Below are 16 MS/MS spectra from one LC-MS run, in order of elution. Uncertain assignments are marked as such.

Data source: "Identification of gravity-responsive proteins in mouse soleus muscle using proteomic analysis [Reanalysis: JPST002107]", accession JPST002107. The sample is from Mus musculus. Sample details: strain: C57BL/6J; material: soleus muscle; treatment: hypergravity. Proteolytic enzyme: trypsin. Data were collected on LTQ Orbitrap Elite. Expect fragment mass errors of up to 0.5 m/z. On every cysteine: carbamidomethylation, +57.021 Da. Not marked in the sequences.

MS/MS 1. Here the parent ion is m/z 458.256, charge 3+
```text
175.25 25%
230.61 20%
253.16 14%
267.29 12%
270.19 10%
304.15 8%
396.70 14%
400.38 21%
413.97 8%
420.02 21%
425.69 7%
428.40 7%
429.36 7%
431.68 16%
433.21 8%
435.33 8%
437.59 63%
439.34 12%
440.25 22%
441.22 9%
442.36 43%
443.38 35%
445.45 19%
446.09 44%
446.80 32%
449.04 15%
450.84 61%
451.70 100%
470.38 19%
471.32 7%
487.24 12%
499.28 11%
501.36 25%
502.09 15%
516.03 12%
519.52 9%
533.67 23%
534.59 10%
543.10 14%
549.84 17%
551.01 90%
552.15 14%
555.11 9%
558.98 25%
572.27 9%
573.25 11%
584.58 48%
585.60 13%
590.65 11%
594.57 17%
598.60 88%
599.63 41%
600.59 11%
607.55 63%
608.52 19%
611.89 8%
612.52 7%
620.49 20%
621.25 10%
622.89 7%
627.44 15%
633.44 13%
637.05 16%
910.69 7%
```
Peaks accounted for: b3 or y10-H2O^3 = 400.38, y7^2 = 437.59, y8^2 = 487.24, b4 = 499.28, b9^2 = 549.84, b5 = 627.44, y5 = 633.44
First choice: RDQVQITQEKK
Match confidence: secure

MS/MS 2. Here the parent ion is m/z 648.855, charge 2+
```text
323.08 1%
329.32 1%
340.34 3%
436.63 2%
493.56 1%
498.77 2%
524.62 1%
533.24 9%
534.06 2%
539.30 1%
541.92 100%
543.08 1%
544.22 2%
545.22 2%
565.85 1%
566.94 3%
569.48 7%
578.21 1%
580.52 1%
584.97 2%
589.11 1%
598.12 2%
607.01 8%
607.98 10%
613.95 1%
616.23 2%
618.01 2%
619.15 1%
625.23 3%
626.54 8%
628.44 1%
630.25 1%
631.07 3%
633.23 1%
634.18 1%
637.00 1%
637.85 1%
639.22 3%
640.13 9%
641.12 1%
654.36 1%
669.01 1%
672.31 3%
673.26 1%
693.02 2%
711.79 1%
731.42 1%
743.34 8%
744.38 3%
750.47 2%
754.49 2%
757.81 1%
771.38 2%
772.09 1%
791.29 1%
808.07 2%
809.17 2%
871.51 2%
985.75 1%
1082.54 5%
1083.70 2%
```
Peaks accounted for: y10-H2O^2 or y10-NH3^2 = 533.24, y10^2 = 541.92, y5 = 544.22, b6 = 625.23, prec-H2O^2 = 640.13, y6 = 672.31, y6+i = 673.26, y7 = 743.34, y7+i = 744.38, y10 = 1082.54, y10+i = 1083.70
First choice: TLPNKAQSQGPR
Match confidence: secure

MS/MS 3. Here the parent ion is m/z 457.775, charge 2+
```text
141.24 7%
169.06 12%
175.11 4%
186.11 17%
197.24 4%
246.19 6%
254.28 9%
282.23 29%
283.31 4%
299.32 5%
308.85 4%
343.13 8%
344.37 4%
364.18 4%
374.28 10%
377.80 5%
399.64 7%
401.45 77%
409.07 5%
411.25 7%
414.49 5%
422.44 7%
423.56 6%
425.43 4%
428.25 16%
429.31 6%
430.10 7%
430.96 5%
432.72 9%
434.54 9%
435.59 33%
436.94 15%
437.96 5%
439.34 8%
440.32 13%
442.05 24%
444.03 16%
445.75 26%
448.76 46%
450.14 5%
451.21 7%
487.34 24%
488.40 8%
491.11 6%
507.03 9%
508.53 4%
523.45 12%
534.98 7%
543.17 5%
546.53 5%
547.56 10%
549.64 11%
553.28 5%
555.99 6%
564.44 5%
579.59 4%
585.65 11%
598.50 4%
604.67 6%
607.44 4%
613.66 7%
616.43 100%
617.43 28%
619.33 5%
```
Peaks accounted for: y1 = 175.11, y2 = 246.19, b3-NH3 = 282.23, b3 = 299.32, b4-NH3 = 411.25, b4 = 428.25, b4+i = 429.31, prec-H2O^2 = 448.76, y4 = 487.34, y4+i = 488.40, y5 = 616.43, y5+i = 617.43
First choice: NLAEKLAR
Match confidence: probable

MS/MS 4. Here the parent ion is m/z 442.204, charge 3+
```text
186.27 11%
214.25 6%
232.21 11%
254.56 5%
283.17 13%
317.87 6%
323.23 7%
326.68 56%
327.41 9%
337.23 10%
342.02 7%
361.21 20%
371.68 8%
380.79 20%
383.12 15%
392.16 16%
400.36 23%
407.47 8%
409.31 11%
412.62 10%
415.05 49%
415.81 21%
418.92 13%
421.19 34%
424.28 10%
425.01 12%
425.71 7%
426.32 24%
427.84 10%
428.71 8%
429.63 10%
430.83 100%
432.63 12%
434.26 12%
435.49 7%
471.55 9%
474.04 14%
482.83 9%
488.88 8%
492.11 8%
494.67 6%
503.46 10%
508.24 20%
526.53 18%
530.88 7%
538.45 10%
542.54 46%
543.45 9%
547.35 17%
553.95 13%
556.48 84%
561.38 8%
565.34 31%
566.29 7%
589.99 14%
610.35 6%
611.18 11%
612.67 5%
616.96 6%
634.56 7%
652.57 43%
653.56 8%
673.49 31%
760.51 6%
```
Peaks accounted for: y2-H2O = 214.25, y2 = 232.21, y6^2 = 326.68, b6^2 = 337.23, y3 = 361.21, b7^2 = 380.79, y7^2 = 392.16, b8^2 = 409.31, y8^2 = 427.84, b4 = 471.55, b9^2 = 482.83, y4 = 508.24, b10^2 or y5-H2O = 547.35, y5 = 565.34, y5+i = 566.29, y6 = 652.57, y6+i = 653.56, b6 = 673.49, b7 = 760.51
First choice: KNVEAMSGM[+15.9949]EGR
Match confidence: secure

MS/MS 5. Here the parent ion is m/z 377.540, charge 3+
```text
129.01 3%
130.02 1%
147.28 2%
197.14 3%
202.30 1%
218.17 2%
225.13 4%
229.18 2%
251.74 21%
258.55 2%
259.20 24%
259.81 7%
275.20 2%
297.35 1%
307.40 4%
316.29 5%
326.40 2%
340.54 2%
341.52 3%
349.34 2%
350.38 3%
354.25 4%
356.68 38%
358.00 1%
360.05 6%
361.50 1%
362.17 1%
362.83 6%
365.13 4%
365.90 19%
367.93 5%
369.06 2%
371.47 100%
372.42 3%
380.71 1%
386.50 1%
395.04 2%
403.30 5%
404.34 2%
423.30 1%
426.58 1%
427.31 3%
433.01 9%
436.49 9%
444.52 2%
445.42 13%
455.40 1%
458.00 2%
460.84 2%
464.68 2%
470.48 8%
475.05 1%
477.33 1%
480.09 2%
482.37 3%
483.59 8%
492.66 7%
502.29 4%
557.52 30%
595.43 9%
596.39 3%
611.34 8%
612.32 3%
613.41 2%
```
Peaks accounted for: y4^2 = 259.20, b3-NH3 = 354.25
First choice: KELQDLEQK
Match confidence: favoured
Other candidates: EVQEKIEQK (outside chance)
More than one peptide fits the precursor and some of the fragments.

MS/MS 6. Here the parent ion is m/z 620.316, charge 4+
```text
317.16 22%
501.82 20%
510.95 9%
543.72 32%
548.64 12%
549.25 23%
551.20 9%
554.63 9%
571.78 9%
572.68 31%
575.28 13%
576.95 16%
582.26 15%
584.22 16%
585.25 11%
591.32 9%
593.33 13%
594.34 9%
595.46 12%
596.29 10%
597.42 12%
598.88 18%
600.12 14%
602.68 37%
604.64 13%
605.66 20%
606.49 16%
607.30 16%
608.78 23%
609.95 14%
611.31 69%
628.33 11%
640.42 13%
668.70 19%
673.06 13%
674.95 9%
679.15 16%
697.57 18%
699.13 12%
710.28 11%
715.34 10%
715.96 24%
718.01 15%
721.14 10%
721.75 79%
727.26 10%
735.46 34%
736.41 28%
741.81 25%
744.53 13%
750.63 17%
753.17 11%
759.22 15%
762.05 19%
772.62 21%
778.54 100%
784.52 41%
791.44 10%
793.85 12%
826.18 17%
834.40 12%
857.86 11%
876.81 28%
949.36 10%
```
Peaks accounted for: y3 = 317.16, y11^2 = 572.68, b6-NH3 = 597.42, b12^2 = 668.70, b20^3 = 721.75, y7 = 735.46, y14^2 = 762.05, y22^3 = 784.52, y15^2 = 826.18, y8 = 834.40, y16^2 = 876.81
First choice: KQQASAITKEIHGHDVDGMDLGK
Match confidence: secure

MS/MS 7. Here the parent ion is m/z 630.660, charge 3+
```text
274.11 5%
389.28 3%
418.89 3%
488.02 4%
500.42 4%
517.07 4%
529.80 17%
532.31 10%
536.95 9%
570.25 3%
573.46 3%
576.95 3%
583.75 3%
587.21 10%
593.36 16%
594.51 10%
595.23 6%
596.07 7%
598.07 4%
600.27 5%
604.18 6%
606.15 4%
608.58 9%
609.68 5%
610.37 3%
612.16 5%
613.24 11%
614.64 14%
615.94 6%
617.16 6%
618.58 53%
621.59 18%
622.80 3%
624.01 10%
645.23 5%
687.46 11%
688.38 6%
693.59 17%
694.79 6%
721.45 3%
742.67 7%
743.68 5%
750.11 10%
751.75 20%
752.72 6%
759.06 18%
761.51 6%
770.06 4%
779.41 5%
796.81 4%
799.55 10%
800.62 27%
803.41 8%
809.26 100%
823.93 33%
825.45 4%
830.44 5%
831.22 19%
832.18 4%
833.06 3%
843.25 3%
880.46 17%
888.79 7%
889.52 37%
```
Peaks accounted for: b2 = 274.11, b3 = 389.28, b4 = 517.07, y4 = 532.31, y9^2 = 536.95, y14^3 = 593.36, y11^2 = 687.46, y12^2 = 751.75, y7 = 803.41, y13^2 = 809.26
First choice: ICDQWDRLGTLTQKR
Match confidence: secure

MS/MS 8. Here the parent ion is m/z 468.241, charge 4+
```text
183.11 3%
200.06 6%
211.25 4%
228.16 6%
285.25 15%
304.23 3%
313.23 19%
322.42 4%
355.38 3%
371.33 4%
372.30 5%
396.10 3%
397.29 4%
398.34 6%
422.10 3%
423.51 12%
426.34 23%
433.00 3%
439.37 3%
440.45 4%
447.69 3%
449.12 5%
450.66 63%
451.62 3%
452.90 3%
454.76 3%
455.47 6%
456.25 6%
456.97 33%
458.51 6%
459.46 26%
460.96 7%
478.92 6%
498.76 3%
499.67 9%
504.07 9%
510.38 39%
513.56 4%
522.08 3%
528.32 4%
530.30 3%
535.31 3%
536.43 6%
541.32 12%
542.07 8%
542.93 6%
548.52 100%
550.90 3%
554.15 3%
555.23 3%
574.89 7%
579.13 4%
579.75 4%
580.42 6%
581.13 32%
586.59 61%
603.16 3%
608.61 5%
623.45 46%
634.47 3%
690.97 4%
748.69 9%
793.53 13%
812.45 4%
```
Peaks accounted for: b2 = 228.16, y3 = 372.30, y10^3 = 423.51, y12^3 = 499.67, y13^3 = 548.52, y14^3 = 586.59, y12^2 = 748.69
First choice: LNFDLCKETTFEPKK
Match confidence: probable

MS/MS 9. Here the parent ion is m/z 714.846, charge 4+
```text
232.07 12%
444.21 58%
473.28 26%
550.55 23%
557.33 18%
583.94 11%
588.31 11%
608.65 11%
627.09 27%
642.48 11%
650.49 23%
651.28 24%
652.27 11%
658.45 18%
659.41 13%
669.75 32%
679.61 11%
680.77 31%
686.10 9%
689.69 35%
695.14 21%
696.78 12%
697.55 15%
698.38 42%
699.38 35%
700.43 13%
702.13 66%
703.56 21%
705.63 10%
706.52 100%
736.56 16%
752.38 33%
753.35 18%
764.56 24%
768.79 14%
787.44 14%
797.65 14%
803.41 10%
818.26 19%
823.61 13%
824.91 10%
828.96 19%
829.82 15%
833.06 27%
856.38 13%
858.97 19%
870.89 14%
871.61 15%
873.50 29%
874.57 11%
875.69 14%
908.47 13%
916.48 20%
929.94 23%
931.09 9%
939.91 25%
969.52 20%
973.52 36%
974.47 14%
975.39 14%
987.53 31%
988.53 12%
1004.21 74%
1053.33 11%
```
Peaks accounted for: y5 = 651.28, y5+i = 652.27, b19^3 = 669.75, b12^2 = 689.69, y6 = 752.38, y6+i = 753.35, b14^2 = 768.79, b15^2 = 818.26, y8 = 908.47, b20^2 = 1053.33
First choice: DVNKKDAGWYTVSAVNEAGVTTCNTR
Match confidence: probable

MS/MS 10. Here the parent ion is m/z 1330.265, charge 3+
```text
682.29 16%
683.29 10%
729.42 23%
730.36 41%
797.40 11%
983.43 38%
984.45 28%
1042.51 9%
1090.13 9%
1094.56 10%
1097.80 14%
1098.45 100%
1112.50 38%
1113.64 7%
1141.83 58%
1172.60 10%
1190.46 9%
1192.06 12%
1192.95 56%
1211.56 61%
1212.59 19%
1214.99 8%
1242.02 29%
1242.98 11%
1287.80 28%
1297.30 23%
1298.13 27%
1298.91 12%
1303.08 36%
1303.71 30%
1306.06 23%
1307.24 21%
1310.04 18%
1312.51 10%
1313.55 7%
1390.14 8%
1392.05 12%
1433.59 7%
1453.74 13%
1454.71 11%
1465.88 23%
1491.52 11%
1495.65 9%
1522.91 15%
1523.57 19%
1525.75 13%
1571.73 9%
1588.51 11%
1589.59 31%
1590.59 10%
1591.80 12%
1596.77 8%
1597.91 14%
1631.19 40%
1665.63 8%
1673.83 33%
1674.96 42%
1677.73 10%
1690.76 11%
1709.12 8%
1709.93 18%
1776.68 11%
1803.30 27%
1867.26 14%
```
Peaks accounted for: y6 = 682.29, b7 = 730.36, y7 = 797.40, y9 = 983.43, y9+i = 984.45, b10-H2O = 1042.51, y10-H2O = 1094.56, y21^2 = 1098.45, y10 = 1112.50, y10+i = 1113.64, y22^2 = 1141.83, b11-NH3 = 1190.46, y23^2 = 1192.06, y11 = 1211.56, y11+i = 1212.59, y24^2 = 1242.02, y37^3 = 1287.80, y25^2 = 1306.06, y27^2 = 1392.05, y13 = 1453.74, y13+i = 1454.71, y29^2 = 1522.91, b15-NH3 = 1589.59, b15-NH3+i = 1590.59, b31^2 = 1596.77, y32-NH3^2 = 1665.63, y32^2 = 1673.83, b16-NH3 = 1690.76, y33^2 = 1709.12, b17-H2O = 1776.68, y36^2 = 1867.26
First choice: QQEGEASSQDM[+15.9949]TAQVTSPSGKTEAAEIVEGEDSAYSVR
Match confidence: probable

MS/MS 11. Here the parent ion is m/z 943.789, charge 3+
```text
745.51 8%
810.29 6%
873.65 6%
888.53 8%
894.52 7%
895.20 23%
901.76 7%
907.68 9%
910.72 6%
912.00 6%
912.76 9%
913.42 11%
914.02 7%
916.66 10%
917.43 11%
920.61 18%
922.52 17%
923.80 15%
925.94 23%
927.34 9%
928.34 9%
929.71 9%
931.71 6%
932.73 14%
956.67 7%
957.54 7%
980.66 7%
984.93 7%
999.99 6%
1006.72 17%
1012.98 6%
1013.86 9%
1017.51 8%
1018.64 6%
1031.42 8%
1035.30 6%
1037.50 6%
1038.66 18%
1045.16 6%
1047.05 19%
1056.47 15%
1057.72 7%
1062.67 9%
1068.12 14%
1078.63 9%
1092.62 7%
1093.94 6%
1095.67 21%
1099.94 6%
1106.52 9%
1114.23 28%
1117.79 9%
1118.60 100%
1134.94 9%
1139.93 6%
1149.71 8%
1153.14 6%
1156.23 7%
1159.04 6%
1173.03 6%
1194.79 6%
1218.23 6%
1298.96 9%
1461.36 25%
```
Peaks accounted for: b24^3 = 895.20, b18-H2O^2 = 1047.05, b18^2 = 1056.47, b19^2 = 1106.52
First choice: AAYDQRQRQGEDTTHQQPTSTSVPK
Match confidence: probable

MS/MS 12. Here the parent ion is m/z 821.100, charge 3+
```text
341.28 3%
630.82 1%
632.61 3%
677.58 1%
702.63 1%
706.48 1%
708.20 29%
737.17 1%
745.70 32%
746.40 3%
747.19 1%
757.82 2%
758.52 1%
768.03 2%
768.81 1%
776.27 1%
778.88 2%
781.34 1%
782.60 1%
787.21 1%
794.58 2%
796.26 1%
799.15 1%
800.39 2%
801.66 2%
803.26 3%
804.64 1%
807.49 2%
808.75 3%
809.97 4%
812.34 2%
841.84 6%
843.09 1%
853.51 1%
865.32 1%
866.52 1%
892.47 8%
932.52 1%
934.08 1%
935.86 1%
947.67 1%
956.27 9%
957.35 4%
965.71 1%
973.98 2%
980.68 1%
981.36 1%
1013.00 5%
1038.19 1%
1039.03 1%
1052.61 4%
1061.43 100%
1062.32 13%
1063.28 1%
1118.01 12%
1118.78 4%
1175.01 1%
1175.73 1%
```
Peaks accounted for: b3 = 341.28, y10^2 = 632.61, y19^3 = 745.70, b14^2 = 808.75, y14^2 = 841.84, y16^2 = 956.27, y17^2 = 1013.00, y18^2 = 1061.43, y19^2 = 1118.01
First choice: INLPIQTFSALNFRETSPEQR
Match confidence: probable

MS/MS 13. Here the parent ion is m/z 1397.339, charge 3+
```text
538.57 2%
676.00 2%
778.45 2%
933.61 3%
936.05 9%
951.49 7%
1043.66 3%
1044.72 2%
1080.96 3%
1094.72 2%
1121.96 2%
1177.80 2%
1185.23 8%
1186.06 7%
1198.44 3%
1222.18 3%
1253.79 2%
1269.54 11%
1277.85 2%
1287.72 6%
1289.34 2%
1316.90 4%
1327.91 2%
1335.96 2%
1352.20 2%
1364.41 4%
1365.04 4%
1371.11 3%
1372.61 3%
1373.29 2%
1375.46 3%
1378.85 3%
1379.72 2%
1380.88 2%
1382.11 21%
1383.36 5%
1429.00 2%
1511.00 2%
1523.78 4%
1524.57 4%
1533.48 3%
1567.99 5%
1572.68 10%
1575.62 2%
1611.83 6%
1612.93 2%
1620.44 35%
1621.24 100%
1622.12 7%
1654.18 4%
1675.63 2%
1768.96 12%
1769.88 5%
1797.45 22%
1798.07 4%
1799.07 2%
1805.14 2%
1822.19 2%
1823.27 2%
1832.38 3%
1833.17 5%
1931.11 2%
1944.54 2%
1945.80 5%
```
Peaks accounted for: y13^2 = 778.45, b11-H2O = 933.61, y16^2 = 936.05, b11 = 951.49, y18^2 = 1043.66, y20^2 = 1185.23, y32^3 = 1198.44, y22^2 = 1269.54, y24^2 = 1382.11, y28^2 = 1620.44, y33^2 = 1832.38
First choice: GVSSPVAGPAQPPPWPQPAPWSQPAFYDSSEQIASRDER
Match confidence: uncertain

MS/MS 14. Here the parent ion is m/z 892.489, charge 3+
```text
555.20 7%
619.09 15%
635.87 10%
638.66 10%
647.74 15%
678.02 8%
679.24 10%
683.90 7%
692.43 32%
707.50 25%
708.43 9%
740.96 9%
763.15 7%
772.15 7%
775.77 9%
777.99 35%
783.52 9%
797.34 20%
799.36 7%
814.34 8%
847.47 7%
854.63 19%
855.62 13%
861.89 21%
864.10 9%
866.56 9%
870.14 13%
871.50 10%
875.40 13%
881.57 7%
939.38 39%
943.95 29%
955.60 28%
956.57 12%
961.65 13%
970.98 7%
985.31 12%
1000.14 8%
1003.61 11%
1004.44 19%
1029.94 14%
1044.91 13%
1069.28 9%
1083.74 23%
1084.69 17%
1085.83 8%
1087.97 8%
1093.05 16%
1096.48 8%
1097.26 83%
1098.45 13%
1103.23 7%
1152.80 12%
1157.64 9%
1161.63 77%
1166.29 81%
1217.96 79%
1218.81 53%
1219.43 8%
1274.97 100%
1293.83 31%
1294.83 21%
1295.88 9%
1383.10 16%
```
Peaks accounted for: y11-H2O^2 = 638.66, y11^2 = 647.74, y6 = 707.50, y6+i = 708.43, b14^2 = 797.34, y7 = 854.63, y7+i = 855.62, y16^2 = 939.38, y8 = 955.60, y8+i = 956.57, b17^2 = 985.31, y17^2 = 1003.61, y9 = 1083.74, y9+i = 1084.69, y21^2 = 1217.96, y11 = 1293.83, y11+i = 1294.83
First choice: KLLEGEESRINLPIQTFSALNFR
Match confidence: probable

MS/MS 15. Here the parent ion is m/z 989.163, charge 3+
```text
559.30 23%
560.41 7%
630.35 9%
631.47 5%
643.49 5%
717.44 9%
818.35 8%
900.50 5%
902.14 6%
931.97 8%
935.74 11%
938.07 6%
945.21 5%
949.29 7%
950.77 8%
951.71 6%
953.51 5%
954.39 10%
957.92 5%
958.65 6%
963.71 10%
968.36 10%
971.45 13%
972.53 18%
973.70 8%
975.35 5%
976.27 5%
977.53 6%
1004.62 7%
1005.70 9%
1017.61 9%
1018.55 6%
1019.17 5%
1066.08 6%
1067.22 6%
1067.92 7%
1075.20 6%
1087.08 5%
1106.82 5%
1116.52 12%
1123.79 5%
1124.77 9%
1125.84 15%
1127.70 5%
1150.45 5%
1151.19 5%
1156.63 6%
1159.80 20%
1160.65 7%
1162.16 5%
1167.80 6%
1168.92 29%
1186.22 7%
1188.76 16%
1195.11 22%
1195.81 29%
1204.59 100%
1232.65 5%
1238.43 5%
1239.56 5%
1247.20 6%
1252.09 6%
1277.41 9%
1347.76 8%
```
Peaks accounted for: y5 = 559.30, y5+i = 560.41, y6 = 630.35, y6+i = 631.47, y7 = 717.44, y8 = 818.35, y18^2 = 963.71, b19-H2O^2 = 972.53, y9 = 1004.62, b21-NH3^2 or b21-H2O^2 = 1116.52, b22-H2O^2 = 1159.80, b22^2 = 1168.92, b23-H2O^2 = 1195.11, b23^2 = 1204.59
First choice: GSPQNLVTKDITDTSIGAYWTSAPGMVR
Match confidence: probable

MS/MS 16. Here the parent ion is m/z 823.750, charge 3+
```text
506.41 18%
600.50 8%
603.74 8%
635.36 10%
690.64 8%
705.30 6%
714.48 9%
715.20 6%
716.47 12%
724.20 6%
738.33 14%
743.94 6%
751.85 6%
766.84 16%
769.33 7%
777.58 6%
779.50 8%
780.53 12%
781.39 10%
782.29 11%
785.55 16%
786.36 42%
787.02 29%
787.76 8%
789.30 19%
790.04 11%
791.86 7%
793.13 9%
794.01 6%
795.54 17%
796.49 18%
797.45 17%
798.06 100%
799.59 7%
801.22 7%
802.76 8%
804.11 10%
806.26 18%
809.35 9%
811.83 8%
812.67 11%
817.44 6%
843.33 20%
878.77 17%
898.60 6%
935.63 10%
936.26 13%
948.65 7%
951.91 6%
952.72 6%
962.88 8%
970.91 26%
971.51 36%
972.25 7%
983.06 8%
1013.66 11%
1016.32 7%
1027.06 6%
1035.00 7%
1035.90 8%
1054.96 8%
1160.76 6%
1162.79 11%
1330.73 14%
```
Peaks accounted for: y18^3 = 690.64, b7 or y19^3 = 714.48, b8 = 785.55, y13^2 = 786.36, y14^2 = 843.33, y15^2 = 878.77, b9 = 898.60, y16^2 = 935.63, y17^2 = 970.91, y18^2 = 1035.00
First choice: [-17.0265]-QFAAQANAIGPWIQNKMEEIAR
Match confidence: probable